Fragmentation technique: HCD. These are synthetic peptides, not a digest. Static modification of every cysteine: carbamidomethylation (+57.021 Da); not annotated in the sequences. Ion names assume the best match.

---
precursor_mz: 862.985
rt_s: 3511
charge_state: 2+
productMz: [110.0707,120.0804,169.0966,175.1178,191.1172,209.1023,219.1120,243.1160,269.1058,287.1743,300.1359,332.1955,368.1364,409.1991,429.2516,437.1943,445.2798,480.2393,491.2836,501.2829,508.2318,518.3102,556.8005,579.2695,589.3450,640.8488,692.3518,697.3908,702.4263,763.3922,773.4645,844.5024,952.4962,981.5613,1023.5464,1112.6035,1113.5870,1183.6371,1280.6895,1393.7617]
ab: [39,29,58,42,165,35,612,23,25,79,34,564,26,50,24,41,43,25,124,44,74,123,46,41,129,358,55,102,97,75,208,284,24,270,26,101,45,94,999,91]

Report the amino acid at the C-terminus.
It is arginine (R).

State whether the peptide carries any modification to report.
No modification to report.

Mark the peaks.
y1+ = 175.1178 | y4+ = 518.3102 | y5+ = 589.3450 | y6+ = 702.4263 | y7+ = 773.4645 | y8+ = 844.5024 | y9+ = 981.5613 | y9++ = 491.2836 | y10+ = 1112.6035 | y10++ = 556.8005 | y11+ = 1183.6371 | y12+ = 1280.6895 | y12++ = 640.8488 | y13+ = 1393.7617 | y13++ = 697.3908 | b2+ = 219.1120 | b3+ = 332.1955 | b4+ = 445.2798 | b9+ = 952.4962 | b10+ = 1023.5464 | y4-NH3+ = 501.2829 | a2+ = 191.1172 | PA internal = 169.0966 | HA internal = 209.1023 | MH internal = 269.1058 | PAM internal = 300.1359 | PAMH internal = 437.1943 | PAMHA internal = 508.2318 | PAMHAA internal = 579.2695 | imm(H) = 110.0707 | imm(F) = 120.0804

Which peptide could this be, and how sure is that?
AFILPAMHAALAPVFR (0.99)

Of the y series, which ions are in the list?
y1, y4, y5, y6, y7, y8, y9, y10, y11, y12 and y13.

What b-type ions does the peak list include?
b2, b3, b4, b9 and b10.

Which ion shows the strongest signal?
It is y12+ at m/z 1280.6895: the last 12 residues (PAMHAALAPVFR), charge 1+.

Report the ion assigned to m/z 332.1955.
That's b3+ at m/z 332.1955, in other words the first 3 residues (AFI), charge 1+.